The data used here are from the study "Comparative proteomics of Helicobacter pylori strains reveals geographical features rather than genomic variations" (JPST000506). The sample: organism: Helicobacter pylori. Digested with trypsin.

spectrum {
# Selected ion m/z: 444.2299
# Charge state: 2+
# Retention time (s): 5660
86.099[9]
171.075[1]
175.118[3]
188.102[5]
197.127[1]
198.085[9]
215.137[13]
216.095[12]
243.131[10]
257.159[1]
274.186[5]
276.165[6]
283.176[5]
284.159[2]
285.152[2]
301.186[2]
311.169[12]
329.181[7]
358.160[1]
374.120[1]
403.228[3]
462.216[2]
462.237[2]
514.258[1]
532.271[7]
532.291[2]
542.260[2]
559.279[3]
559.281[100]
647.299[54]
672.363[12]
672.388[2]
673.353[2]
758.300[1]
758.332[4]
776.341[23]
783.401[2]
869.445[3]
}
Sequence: NTIPGETR
Confidence in the match: very strong
Formula: C36H62N12O14 | Error: -6.3 ppm | Explained intensity: 56% | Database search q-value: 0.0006 | Source protein: Serine hydroxymethyltransferase (glyA, P56089) | Neutral mass: 886.445 Da | Order not fixed by the main ion series: N1-T2, P4-E6
Identified fragments: {"175.118": "y1", "188.102": "a2", "197.127": "int(TI-H2O)", "198.085": "b2-H2O", "215.137": "int(TI)", "216.095": "b2", "276.165": "y2", "301.186": "a3", "311.169": "b3-H2O", "329.181": "b3", "542.260": "y5-NH3", "559.281": "y5", "672.363": "y6"}
Apparently also in the isolation window: LEDEEVR [z=2] - b2 243.131, y2 274.186, b3 358.160, y3 403.228, y4 532.271, y5 647.299, y6 776.341